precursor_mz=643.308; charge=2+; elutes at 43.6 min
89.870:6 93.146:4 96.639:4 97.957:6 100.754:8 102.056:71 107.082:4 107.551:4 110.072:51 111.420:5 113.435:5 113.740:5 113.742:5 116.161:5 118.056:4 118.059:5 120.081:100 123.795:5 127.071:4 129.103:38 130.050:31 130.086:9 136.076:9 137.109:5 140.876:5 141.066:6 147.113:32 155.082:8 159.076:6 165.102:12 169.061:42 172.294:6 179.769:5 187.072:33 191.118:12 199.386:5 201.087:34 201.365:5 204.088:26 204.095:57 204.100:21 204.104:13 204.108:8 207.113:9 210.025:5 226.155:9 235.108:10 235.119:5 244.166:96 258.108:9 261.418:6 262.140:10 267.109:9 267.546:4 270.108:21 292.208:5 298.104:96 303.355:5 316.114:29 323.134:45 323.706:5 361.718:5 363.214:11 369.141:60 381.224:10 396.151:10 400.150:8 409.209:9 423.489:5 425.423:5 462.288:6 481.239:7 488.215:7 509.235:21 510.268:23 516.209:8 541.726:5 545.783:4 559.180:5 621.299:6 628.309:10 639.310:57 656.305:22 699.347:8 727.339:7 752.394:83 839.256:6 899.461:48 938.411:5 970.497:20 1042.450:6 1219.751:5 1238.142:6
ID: EGEAFLEEHPK
How sure: almost certain
Modified residues: none | Molecular formula: C57H84N14O20 | Monoisotopic mass: 1284.5986 Da | Share of listed intensity explained: 64% | Cleavages seen: 9 of 10 | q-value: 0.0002 | Observed mass: 1284.601 Da | Residues the ladder does not order: E1-G2
Ion assignments:
* 147.113 = y1
* 244.166 = y2
* 381.224 = y3
* 510.268 = y4
* 639.310 = y5
* 752.394 = y6
* 899.461 = y7
* 970.497 = y8
* 187.072 = b2
* 316.114 = b3
* 1042.450 = b9
* 129.103 = y1-H2O
* 130.086 = y1-NH3
* 226.155 = y2-H2O
* 363.214 = y3-H2O
* 621.299 = y5-H2O
* 169.061 = b2-H2O
* 298.104 = b3-H2O
* 369.141 = b4-H2O
* 516.209 = b5-H2O
* 102.056 = a1
* 159.076 = a2
* 201.087 = int EA
* 235.119 = int HP
* 258.108 = int GEA
* 267.109 = int EH
* 396.151 = int EEH
* 509.235 = int LEEH
* 110.072 = immonium H
* 120.081 = immonium F

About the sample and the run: Digestion protease: trypsin. MS used: Q Exactive.